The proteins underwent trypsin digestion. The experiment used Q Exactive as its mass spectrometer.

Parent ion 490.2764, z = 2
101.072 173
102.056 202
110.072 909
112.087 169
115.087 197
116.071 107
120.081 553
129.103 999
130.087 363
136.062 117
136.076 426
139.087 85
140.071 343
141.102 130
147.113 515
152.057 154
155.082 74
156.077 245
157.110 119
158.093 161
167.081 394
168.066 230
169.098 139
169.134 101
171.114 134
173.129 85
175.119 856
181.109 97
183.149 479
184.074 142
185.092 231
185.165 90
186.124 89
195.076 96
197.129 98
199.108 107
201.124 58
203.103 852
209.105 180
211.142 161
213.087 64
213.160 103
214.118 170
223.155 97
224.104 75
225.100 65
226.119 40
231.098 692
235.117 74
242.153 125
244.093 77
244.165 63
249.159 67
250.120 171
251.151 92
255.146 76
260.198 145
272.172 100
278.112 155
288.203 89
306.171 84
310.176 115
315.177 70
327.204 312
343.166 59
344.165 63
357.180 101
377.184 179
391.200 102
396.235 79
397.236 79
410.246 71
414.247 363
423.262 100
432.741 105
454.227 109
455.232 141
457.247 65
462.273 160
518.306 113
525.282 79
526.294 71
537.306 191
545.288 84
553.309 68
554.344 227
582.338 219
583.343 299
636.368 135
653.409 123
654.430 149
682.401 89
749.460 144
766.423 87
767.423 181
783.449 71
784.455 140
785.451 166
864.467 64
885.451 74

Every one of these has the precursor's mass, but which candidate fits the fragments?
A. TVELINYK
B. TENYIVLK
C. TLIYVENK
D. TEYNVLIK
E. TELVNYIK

(E)
A count of matched b and y ions gives 4 for A, 4 for B, 1 for C, 4 for D and 7 for E.

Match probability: 0.99
Fragment matches: 102.06 -> imm(E), 129.10 -> y1-H2O, 130.09 -> y1-NH3, 136.08 -> imm(Y), 147.11 -> y1, 203.10 -> a2, 213.09 -> b2-H2O, 231.10 -> b2, 260.20 -> y2, 310.18 -> y5-NH3^2, 327.20 -> internal LVN, 377.18 -> internal VNY, 391.20 -> internal NYI, 423.26 -> y3, 537.31 -> y4, 636.37 -> y5, 749.46 -> y6